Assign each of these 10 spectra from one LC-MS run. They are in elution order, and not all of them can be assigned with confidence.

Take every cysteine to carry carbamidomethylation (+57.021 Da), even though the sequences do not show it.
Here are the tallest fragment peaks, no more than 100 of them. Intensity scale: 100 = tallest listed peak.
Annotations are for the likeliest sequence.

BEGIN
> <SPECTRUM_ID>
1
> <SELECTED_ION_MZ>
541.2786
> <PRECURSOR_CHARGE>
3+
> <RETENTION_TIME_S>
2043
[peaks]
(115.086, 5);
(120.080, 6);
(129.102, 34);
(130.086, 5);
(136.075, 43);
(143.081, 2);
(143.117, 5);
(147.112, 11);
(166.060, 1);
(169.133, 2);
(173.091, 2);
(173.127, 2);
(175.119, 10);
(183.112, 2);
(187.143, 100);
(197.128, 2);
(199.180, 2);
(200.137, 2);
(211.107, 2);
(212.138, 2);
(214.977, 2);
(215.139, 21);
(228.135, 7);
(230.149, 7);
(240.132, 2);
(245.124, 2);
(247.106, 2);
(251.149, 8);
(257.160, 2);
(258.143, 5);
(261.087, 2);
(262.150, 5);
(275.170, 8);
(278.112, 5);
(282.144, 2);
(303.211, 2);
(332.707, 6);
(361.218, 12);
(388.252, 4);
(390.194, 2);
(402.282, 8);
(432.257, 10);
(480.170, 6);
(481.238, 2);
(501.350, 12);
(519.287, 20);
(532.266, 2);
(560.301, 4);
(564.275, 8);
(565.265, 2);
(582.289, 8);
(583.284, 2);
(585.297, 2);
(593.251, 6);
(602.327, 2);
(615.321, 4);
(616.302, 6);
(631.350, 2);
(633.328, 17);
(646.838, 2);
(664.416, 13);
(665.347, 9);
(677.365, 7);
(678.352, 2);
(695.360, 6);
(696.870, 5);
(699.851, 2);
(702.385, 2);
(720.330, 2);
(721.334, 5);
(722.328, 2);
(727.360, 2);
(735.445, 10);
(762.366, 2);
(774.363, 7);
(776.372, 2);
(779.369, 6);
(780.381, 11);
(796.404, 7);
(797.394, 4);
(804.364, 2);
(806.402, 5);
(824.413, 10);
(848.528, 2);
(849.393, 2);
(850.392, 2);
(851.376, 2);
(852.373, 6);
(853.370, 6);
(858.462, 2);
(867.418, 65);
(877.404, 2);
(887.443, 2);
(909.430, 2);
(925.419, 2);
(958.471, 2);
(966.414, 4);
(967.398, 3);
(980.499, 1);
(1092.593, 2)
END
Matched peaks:
- 175.12: y1
- 262.15: y2
- 361.22: y3
- 432.26: y4
- 519.29: y5
- 633.33: y6
- 251.15: b2
- 481.24: b4
- 582.29: b5
- 824.41: b7
- 245.12: y2-NH3
- 615.32: y6-H2O
- 616.30: y6-NH3
- 779.37: y7-NH3
- 564.28: b5-H2O
- 677.37: b6-H2O
- 806.40: b7-H2O
- 240.13: int. SAV-H2O
- 258.14: int. SAV
- 136.08: immonium Y
What it could be:
  IHTETLEYNSAVSR at M+2	99%
Calculated mass: 1618.7951 Da | Cleavages seen: 10 of 13 | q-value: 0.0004

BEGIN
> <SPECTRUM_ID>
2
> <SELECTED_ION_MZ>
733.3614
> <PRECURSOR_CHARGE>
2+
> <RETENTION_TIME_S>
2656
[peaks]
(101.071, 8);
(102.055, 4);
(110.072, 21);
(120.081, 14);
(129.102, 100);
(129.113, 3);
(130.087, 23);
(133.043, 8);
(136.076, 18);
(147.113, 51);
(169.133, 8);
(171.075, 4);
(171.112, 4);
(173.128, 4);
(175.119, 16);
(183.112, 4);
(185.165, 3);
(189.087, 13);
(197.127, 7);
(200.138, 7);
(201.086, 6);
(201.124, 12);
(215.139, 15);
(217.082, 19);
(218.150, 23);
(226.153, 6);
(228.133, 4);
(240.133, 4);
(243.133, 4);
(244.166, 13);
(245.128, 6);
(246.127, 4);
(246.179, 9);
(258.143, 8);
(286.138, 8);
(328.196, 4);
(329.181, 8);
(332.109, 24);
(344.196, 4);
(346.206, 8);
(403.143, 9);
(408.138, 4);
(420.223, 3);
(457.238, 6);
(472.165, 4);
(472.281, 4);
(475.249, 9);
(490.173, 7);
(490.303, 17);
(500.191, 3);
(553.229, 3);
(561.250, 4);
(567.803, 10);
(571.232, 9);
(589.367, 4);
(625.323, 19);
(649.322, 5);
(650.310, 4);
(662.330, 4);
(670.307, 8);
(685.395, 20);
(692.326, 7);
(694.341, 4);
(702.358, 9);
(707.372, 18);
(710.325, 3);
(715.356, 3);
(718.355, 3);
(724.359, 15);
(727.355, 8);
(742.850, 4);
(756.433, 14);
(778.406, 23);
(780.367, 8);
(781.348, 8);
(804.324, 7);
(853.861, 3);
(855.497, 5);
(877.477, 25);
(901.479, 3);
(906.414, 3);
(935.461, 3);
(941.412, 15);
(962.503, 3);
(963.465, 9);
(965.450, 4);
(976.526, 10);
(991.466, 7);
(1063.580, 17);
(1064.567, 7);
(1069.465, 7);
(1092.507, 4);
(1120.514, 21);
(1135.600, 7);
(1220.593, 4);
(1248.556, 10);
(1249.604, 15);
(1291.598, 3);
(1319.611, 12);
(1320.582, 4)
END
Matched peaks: none made
What it could be: unidentified

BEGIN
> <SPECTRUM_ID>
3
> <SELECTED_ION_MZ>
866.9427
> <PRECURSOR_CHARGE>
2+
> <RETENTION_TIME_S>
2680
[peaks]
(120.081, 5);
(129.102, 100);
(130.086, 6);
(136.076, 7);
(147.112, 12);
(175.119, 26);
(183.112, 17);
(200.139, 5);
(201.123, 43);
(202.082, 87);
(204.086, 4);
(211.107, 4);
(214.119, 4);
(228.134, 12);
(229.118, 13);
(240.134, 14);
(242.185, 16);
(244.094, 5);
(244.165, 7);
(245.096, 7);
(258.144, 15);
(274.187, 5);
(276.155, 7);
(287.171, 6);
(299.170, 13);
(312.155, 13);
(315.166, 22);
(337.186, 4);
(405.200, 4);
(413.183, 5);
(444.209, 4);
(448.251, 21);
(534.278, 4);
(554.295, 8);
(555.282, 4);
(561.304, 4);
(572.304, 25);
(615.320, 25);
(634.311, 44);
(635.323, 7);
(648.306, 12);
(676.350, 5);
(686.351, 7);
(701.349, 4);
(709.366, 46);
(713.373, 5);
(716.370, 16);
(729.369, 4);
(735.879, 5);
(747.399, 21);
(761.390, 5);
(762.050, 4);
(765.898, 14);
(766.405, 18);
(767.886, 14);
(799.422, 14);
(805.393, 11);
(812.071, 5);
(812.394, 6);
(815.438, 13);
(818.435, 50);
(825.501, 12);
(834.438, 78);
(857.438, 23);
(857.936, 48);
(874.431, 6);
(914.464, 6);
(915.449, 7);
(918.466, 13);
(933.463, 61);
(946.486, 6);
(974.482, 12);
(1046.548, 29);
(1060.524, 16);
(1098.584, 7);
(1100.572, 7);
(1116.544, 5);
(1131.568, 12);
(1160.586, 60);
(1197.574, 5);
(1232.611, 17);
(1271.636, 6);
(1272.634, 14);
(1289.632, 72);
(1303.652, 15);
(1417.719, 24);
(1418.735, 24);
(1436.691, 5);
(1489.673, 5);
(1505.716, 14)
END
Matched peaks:
- 175.12: y1
- 274.19: y2
- 448.25: y4
- 634.31: y6
- 747.40: y7
- 818.44: y8
- 933.46: y9
- 1046.55: y10
- 1160.59: y11
- 1289.63: y12
- 1417.72: y13
- 709.37: y13++
- 765.90: y14++
- 202.08: b2
- 315.17: b3
- 572.30: b5
- 686.35: b6
- 799.42: b7
- 914.46: b8
- 1098.58: b10
- 915.45: y9-H2O
- 1271.64: y12-H2O
- 554.30: b5-H2O
- 555.28: b5-NH3
- 287.17: a3
- 857.44: parent-H2O++
- 857.94: parent-NH3++
- 200.14: int. NI-CO
- 201.12: int. LD-CO
- 228.13: int. NI
- 229.12: int. LD
- 240.13: int. KE-H2O
- 242.19: int. IK
- 244.09: int. EN
- 258.14: int. KE
- 766.41: y14++ isotope
- 1272.63: y12-H2O isotope
What it could be:
  SNIKENLDAIGESSVR at M+1	90%
Calculated mass: 1730.8799 Da | Cleavages seen: 12 of 15 | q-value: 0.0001

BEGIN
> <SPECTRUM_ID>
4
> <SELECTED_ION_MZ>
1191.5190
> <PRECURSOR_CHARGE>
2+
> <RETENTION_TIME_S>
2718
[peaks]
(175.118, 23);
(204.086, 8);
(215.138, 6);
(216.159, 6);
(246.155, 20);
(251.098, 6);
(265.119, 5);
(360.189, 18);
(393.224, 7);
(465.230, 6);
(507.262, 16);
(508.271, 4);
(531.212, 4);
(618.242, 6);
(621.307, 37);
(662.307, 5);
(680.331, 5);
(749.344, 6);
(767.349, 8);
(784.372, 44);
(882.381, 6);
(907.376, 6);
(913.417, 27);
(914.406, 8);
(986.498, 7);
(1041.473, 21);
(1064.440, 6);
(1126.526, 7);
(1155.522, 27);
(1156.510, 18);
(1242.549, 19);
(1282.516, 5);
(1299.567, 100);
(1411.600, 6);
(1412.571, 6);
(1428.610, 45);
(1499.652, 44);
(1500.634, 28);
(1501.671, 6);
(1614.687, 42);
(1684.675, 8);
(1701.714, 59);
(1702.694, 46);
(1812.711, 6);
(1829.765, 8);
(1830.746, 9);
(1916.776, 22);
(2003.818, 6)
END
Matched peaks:
- 175.12: y1
- 246.16: y2
- 393.22: y3
- 507.26: y4
- 621.31: y5
- 784.37: y6
- 913.42: y7
- 1041.47: y8
- 1155.52: y9
- 1242.55: y10
- 1299.57: y11
- 1428.61: y12
- 1499.65: y13
- 1614.69: y14
- 1701.71: y15
- 1829.77: y16
- 1916.78: y17
- 2003.82: y18
- 215.14: b2
- 465.23: b4
- 680.33: b6
- 767.35: b7
- 882.38: b8
- 1411.60: y12-NH3
- 1684.68: y15-NH3
- 1812.71: y16-NH3
- 360.19: b3-H2O
- 662.31: b6-H2O
- 749.34: b7-H2O
- 1064.44: b10-H2O
- 265.12: int. TY
What it could be:
  ITYSSQSDAEGSNQEYNNFAR at M+1	99%
Calculated mass: 2380.0204 Da | Cleavages seen: 19 of 20 | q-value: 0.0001

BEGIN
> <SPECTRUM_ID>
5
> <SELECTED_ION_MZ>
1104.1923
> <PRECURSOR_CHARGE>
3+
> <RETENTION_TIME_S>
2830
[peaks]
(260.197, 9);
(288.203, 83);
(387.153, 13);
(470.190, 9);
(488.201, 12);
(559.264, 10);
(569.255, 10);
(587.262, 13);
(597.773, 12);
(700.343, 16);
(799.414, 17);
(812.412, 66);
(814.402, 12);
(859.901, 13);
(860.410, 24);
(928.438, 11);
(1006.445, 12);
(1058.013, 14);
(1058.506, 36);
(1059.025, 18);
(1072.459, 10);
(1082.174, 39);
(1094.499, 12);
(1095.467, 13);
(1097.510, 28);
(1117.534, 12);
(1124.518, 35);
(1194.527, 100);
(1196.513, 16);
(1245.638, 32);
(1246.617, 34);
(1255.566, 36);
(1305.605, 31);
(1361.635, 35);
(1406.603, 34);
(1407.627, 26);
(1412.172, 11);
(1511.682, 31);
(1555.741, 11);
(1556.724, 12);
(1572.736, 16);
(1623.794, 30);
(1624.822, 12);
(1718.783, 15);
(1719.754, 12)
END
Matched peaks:
- 288.20: y2
- 1194.53: y10
- 597.77: y10++
- 1406.60: y12
- 1718.78: y15
- 859.90: y15++
- 928.44: y16++
- 1124.52: y19++
- 1255.57: y21++
- 1361.64: y23++
- 1555.74: y27++
- 488.20: b5
- 587.26: b6
- 700.34: b7
- 799.41: b8
- 1058.01: b19++
- 470.19: b5-H2O
- 569.26: b6-H2O
- 1572.74: b14-H2O
- 1097.51: parent-H2O+++
- 860.41: y15++ isotope
- 1058.51: b19++ isotope
What it could be:
  TPSSDVLVFDYTKHPSKPDPNGECHPDLR at M+2	90%
Calculated mass: 3307.5568 Da | Cleavages seen: 11 of 28 | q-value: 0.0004

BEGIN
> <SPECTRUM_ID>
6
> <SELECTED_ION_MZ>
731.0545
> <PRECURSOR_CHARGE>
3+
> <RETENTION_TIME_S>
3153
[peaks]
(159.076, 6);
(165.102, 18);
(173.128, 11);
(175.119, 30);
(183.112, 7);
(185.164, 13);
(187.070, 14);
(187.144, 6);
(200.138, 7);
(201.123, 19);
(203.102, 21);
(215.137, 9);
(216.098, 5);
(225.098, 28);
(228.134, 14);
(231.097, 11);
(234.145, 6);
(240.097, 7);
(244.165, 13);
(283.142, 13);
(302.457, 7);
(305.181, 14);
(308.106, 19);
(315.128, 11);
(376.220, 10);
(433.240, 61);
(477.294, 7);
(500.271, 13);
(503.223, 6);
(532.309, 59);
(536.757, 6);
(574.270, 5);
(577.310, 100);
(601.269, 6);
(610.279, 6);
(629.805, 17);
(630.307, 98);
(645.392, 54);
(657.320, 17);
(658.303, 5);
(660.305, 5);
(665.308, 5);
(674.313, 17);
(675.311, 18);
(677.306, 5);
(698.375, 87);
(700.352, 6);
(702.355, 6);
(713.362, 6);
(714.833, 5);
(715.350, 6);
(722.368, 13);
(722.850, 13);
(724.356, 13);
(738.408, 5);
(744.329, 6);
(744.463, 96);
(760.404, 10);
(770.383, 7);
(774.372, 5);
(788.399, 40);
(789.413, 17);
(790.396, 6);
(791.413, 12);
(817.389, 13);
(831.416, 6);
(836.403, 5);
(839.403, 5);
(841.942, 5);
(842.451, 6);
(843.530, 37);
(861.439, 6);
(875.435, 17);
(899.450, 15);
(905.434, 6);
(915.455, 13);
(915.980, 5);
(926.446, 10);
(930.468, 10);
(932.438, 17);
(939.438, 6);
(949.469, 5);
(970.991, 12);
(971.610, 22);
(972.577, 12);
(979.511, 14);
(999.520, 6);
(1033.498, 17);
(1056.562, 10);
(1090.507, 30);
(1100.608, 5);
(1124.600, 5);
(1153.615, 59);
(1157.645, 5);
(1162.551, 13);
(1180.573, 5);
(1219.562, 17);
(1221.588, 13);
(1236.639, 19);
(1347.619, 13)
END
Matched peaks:
- 234.15: y2
- 305.18: y3
- 376.22: y4
- 433.24: y5
- 532.31: y6
- 645.39: y7
- 744.46: y8
- 843.53: y9
- 1157.65: y12
- 503.22: b4
- 574.27: b5
- 675.31: b6
- 788.40: b7
- 875.44: b8
- 932.44: b9
- 1033.50: b10
- 1090.51: b11
- 1219.56: b12
- 610.28: b12++
- 1347.62: b13
- 674.31: b13++
- 477.29: y10-H2O++
- 770.38: b7-H2O
- 536.76: b11-H2O++
- 665.31: b13-H2O++
- 714.83: b14-H2O++
- 899.45: b18-NH3++
- 760.40: a7
- 216.10: int. GTG
- 228.13: int. VGA
- 315.13: int. QDA
What it could be:
  KMQDATISGTGEQVVLVGAASK at M+1	99%
Calculated mass: 2189.1362 Da | Cleavages seen: 17 of 21 | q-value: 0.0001

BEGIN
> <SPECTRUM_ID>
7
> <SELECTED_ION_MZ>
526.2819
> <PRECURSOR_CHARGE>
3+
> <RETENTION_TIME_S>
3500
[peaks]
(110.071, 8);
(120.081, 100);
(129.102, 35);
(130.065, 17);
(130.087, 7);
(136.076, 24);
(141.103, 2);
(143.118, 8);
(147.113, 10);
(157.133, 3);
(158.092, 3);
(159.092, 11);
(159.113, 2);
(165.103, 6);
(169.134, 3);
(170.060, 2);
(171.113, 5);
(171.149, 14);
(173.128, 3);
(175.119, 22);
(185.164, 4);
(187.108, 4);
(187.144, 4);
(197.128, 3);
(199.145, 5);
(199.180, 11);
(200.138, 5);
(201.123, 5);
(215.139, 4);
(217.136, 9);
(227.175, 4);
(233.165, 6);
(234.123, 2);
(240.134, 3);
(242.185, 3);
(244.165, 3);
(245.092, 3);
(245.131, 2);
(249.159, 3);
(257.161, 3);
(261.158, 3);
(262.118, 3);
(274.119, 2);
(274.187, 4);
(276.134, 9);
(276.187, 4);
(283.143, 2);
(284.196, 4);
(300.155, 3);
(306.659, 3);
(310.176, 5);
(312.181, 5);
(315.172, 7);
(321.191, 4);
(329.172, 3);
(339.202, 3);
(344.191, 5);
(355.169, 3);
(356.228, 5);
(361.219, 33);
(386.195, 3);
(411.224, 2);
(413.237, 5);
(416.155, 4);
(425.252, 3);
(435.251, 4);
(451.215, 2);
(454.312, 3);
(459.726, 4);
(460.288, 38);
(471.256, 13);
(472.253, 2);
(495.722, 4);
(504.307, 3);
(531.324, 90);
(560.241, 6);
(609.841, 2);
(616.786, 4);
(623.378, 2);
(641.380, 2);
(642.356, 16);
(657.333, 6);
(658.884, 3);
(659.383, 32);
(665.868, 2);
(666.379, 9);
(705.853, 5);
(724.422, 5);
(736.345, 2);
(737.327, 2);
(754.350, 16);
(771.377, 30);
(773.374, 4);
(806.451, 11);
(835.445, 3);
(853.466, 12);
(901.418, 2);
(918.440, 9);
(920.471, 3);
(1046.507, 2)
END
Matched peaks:
- 175.12: y1
- 274.19: y2
- 361.22: y3
- 460.29: y4
- 531.32: y5
- 659.38: y6
- 806.45: y7
- 242.19: b2
- 356.23: b3
- 471.26: b4
- 657.33: b5
- 329.17: b5++
- 771.38: b6
- 386.20: b6++
- 918.44: b7
- 459.73: b7++
- 1046.51: b8
- 158.09: y1-NH3
- 257.16: y2-NH3
- 344.19: y3-NH3
- 642.36: y6-NH3
- 321.19: y6-H2O++
- 339.20: b3-NH3
- 754.35: b6-NH3
- 901.42: b7-NH3
- 451.22: b7-NH3++
- 143.12: int. AV-CO
- 159.11: int. VS-CO
- 171.11: int. AV
- 187.11: int. VS
- 234.12: int. NF-CO
- 262.12: int. NF
- 276.13: int. FQ
- 416.16: int. NDW
- 120.08: immonium F
- 159.09: immonium W
What it could be:
  KLNDWNFQAVSVR	99%
Calculated mass: 1575.8158 Da | Precursor mass error: +5.1 ppm | Cleavages seen: 11 of 12 | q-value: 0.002

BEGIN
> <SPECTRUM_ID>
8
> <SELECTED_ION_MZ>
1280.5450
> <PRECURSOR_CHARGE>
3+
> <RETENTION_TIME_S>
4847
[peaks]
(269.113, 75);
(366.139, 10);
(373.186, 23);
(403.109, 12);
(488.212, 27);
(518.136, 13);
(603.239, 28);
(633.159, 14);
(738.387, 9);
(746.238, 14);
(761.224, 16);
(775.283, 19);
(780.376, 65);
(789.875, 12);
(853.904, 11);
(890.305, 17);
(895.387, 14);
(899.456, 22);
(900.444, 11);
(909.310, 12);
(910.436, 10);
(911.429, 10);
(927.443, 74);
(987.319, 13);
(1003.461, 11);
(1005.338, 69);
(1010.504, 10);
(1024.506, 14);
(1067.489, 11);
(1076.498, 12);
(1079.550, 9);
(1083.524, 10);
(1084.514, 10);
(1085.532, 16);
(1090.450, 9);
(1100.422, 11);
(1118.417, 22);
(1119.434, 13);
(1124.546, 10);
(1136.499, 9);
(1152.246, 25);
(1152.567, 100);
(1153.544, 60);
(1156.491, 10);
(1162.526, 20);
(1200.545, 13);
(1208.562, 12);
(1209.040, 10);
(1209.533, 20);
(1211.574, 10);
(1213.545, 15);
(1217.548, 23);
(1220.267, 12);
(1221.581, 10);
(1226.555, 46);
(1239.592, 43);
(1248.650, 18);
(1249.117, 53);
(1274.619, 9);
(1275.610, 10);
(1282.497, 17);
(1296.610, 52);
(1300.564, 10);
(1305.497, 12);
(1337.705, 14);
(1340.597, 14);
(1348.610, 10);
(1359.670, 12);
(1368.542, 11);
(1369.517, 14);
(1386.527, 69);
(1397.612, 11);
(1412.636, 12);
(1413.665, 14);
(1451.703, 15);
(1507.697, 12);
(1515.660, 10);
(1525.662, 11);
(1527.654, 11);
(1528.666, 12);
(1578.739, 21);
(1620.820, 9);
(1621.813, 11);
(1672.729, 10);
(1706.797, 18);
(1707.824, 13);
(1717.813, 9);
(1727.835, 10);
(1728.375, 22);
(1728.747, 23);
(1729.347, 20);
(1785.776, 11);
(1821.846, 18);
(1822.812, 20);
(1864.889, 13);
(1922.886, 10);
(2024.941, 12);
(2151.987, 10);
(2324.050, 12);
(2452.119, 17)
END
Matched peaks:
- 269.11: y2
- 1386.53: y12
- 780.38: b7
- 927.44: b8
- 1024.51: b9
- 1152.57: b10
- 1239.59: b11
- 1296.61: b12
- 1507.70: b15
- 1578.74: b16
- 789.88: b16++
- 1706.80: b17
- 853.90: b17++
- 1821.85: b18
- 911.43: b18++
- 1922.89: b19
- 2151.99: b21
- 1076.50: b21++
- 2324.05: b23
- 1162.53: b23++
- 2452.12: b24
- 1226.56: b24++
- 1348.61: b26++
- 1412.64: b27++
- 1527.65: b29++
- 1728.75: b33++
- 1368.54: y12-H2O
- 1369.52: y12-NH3
- 1672.73: y31-NH3++
- 910.44: b8-NH3
- 1221.58: b11-H2O
- 1003.46: b20-H2O++
- 1067.49: b21-H2O++
- 1217.55: b24-H2O++
- 899.46: a8
- 373.19: int. FPQ
- 403.11: int. DDGD
- 488.21: int. DQPF
- 603.24: int. PFQDD
What it could be:
  GFGTNFRFPQSGPGGAQDTTQGDQPFQDDGDDDLYS at M+2	99%
Calculated mass: 3836.6099 Da | Cleavages seen: 19 of 35 | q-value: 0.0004

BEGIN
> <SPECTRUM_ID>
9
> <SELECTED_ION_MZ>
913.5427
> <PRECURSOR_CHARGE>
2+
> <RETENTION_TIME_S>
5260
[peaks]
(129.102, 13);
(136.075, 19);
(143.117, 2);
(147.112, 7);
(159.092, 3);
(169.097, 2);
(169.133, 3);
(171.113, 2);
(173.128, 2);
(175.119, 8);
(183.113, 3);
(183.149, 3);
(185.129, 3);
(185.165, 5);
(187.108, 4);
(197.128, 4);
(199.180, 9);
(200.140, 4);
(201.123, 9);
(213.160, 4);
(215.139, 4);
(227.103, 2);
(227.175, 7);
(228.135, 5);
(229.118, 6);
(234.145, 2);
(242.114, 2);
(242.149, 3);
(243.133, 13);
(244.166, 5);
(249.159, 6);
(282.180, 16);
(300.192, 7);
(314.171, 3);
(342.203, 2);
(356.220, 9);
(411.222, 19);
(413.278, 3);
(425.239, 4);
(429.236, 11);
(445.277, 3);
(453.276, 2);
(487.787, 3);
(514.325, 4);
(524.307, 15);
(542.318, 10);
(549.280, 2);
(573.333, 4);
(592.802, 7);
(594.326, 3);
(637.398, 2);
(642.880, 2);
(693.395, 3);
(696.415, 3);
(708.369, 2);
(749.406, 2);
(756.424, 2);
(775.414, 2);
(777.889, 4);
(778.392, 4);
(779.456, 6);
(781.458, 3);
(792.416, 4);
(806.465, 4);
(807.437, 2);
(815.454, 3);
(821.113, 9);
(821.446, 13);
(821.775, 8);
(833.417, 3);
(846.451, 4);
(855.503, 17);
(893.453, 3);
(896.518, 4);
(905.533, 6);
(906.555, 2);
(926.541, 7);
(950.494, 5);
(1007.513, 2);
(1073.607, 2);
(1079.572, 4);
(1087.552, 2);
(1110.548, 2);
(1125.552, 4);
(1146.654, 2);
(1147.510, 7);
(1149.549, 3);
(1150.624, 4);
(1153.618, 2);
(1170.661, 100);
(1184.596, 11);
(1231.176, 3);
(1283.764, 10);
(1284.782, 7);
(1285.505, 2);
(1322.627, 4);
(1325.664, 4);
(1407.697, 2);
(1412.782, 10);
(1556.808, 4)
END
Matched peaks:
- 175.12: y1
- 855.50: y8
- 926.54: y9
- 1073.61: y10
- 1170.66: y11
- 1412.78: y13
- 201.12: b2
- 300.19: b3
- 413.28: b4
- 542.32: b5
- 183.11: b2-H2O
- 282.18: b3-H2O
- 524.31: b5-H2O
- 173.13: a2
- 514.33: a5
- 342.20: int. VIE
- 356.22: int. IEL
- 429.24: int. SVIE
What it could be:
  LSVIELPFAPINVVASR at M+1	90%
Calculated mass: 1824.0509 Da | Cleavages seen: 9 of 16 | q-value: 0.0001

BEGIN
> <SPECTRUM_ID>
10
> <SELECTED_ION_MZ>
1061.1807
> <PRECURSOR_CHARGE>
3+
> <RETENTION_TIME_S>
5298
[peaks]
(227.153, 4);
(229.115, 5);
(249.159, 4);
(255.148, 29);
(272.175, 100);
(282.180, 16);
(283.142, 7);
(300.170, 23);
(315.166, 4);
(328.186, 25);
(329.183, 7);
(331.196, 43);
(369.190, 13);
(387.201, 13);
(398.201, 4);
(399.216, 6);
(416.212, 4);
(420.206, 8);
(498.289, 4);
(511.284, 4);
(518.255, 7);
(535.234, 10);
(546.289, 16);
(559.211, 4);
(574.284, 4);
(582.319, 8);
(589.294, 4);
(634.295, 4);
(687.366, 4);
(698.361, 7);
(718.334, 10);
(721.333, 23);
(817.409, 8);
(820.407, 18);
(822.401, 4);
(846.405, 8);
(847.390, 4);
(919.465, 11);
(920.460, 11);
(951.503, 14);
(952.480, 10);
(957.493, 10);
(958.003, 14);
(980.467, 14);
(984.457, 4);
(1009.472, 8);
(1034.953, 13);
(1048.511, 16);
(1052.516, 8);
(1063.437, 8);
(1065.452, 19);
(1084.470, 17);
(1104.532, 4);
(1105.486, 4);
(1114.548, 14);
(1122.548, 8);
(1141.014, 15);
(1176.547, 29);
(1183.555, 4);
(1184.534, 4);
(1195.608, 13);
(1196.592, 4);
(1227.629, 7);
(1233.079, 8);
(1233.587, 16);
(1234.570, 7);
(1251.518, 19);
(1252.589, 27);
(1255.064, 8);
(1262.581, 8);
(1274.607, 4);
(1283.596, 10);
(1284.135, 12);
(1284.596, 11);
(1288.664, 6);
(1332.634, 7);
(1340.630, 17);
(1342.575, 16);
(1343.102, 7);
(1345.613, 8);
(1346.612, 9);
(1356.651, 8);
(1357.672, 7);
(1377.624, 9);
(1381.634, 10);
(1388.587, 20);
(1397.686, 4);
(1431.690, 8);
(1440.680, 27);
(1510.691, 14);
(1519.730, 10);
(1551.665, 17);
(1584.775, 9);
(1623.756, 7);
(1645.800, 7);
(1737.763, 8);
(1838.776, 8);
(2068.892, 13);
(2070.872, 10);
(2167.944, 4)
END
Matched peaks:
- 331.20: y3
- 546.29: y5
- 718.33: y7
- 847.39: y8
- 1065.45: y10
- 1251.52: y11
- 1388.59: y12
- 1551.67: y13
- 1737.76: y15
- 1838.78: y16
- 2068.89: y18
- 1034.95: y18++
- 2167.94: y19
- 1084.47: y19++
- 1141.01: y20++
- 1176.55: y21++
- 1233.08: y22++
- 1283.60: y23++
- 1340.63: y24++
- 1440.68: y26++
- 300.17: b2
- 387.20: b3
- 1274.61: y23-H2O++
- 1431.69: y26-H2O++
- 369.19: b3-H2O
- 698.36: b6-NH3
- 272.18: a2
- 315.17: int. SLN
- 329.18: int. LNT
- 416.21: int. SLNT
- 1233.59: y22++ isotope
What it could be:
  WISLNTLALVTETSVYHWSMEGDSQPSK at M+2	95%
  WISLN(deam)TLALVTETSVYHWSMEGDSQPSK at M+1	5%
Deamidation and a 13C precursor both add about 1 Da.
Calculated mass: 3178.5281 Da | Cleavages seen: 19 of 27 | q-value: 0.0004

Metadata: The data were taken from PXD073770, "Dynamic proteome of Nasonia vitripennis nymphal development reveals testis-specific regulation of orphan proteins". The sample was sourced from Nasonia vitripennis. The peptides result from digestion with trypsin. Instrument = Q Exactive HF.